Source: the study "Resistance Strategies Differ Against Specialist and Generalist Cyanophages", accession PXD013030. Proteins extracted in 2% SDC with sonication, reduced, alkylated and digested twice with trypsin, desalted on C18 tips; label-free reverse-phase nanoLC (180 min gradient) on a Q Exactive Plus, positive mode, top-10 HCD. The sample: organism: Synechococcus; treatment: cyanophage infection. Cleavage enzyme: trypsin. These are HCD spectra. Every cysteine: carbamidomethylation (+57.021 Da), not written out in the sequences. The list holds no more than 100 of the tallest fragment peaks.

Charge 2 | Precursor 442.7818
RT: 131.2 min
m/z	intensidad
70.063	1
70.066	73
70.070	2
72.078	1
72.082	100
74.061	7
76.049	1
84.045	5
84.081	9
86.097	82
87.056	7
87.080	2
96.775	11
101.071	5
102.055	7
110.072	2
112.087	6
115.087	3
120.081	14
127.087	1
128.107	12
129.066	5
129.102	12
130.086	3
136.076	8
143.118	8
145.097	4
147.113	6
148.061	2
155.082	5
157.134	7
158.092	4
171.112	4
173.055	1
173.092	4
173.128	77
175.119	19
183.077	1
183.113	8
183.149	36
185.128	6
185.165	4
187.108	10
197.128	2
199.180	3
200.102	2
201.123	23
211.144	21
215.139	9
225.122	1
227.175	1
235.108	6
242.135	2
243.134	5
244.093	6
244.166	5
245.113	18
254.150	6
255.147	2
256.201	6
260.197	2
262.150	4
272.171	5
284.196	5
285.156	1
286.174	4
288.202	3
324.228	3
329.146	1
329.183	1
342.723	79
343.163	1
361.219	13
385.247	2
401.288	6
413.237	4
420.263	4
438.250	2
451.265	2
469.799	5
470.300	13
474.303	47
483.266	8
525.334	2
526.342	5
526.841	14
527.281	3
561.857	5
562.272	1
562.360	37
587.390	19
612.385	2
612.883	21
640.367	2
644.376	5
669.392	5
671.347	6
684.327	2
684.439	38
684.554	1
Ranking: {"SLPLLVSR": "very strong"}
PTMs: none; Calculated mass: 883.5491 Da; Precursor error: -0.1 ppm; Intensity explained: 61%; Backbone bonds with an ion: 6 of 7; Measured neutral mass: 883.549 Da; Specificity: one end was not made by the enzyme; Residues whose order the peaks leave open: S1-L2
Peaks accounted for: {"y1 +R": 175.12, "y2 +S": 262.15, "y3 +V": 361.22, "y4 +L": 474.30, "y5 +L": 587.39, "y6 +P": 684.44, "y6^2": 342.72, "b2 +SL": 201.12, "y1-NH3": 158.09, "b2-H2O": 183.11, "a2": 173.13, "internal-LP-CO": 183.15, "internal-VS": 187.11, "internal-LL-CO": 199.18, "internal-LP": 211.14, "internal-LL": 227.18, "internal-LPL": 324.23, "imm. P": 70.07, "imm. V": 72.08, "imm. L/I": 86.10, "imm. R-NH3": 112.09}